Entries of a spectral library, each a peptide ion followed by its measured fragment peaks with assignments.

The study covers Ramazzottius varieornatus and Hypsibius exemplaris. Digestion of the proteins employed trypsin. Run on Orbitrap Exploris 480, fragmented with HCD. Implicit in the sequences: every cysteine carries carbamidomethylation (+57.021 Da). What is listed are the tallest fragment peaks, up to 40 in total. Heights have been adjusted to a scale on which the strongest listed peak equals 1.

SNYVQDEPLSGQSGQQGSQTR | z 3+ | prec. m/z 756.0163
157.061;0.111
162.088;0.112
175.120;0.143 "y1"
183.149;0.214 "internal-PL-CO"
185.057;0.110 "b2-NH3"
186.089;0.102 "internal-GQ"
202.082;0.711 "b2"
211.145;0.102 "internal-PL"
235.145;0.102
273.120;0.161 "internal-SGQ"
276.168;0.178 "y2"
365.146;1.000 "b3"
373.136;0.165 "internal-QDE"
384.159;0.095
419.189;0.153
436.225;0.129
447.185;0.094 "b4-NH3"
464.214;0.297 "b4"
483.253;0.114 "internal-PLSGQ"
491.254;0.124 "y4"
548.279;0.779 "y5"
672.827;0.112
676.336;0.697 "y6"
707.334;0.215 "y14-NH3++"
715.856;0.669 "y14++"
804.398;0.291 "y7"
836.346;0.149 "b7"
845.393;0.101
861.413;0.732 "y8"
862.433;0.142
931.419;0.127 "y9-NH3"
948.447;0.892 "y9"
1116.517;0.172 "y11-NH3"
1133.524;0.368 "b10"
1220.556;0.548 "y12"
1430.718;0.112 "y14"
1431.698;0.110
1633.948;0.109
Confidence: almost certain, 99%

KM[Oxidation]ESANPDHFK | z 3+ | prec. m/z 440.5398
138.067;0.129
147.112;0.140 "y1"
155.082;0.176
196.241;0.093
232.613;0.146
235.119;0.112
264.496;0.116
294.182;0.213 "y2"
296.984;0.088
322.163;0.569 "y5++"
350.147;0.128 "internal-PDH"
372.205;0.194
399.182;0.122
431.242;0.226 "y3"
431.732;0.251
474.203;0.199 "b4-H2O"
492.211;0.245 "b4"
545.230;0.098
546.272;0.199 "y4"
563.250;0.414 "b5"
625.316;0.109 "y5-H2O"
626.327;0.139
643.320;1.000 "y5"
677.291;0.135 "b6"
743.404;0.364
747.742;0.111
Confidence: almost certain, 99%

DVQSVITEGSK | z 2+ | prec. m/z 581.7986
127.086;0.032
129.103;0.045 "y1-H2O"
130.086;0.023 "y1-NH3"
142.087;0.033
147.113;0.073 "y1"
169.097;0.036
171.077;0.020
187.108;1.000 "a2"
198.088;0.083 "internal-QS-H2O"
215.103;0.226 "b2"
216.100;0.054 "internal-QS"
228.135;0.027 "internal-VQ"
232.129;0.050
234.145;0.036 "y2"
256.129;0.020
291.166;0.167 "y3"
297.156;0.043
315.168;0.032 "a3"
343.162;0.104 "b3"
383.236;0.027
402.201;0.033 "y4-H2O"
412.182;0.112 "b4-H2O"
420.209;0.114 "y4"
430.193;0.041 "b4"
456.744;0.036
465.748;0.312 "y9-H2O++"
503.249;0.022 "y5-H2O"
511.252;0.035 "b5-H2O"
512.270;0.026
521.257;0.363 "y5"
616.331;0.022 "y6-H2O"
634.341;0.438 "y6"
733.409;0.182 "y7"
802.430;0.045 "y8-H2O"
820.442;0.542 "y8"
902.436;0.020
913.450;0.027
930.488;0.051 "y9-H2O"
931.478;0.194 "y9-NH3"
948.501;0.234 "y9"
Confidence: highly likely, 90%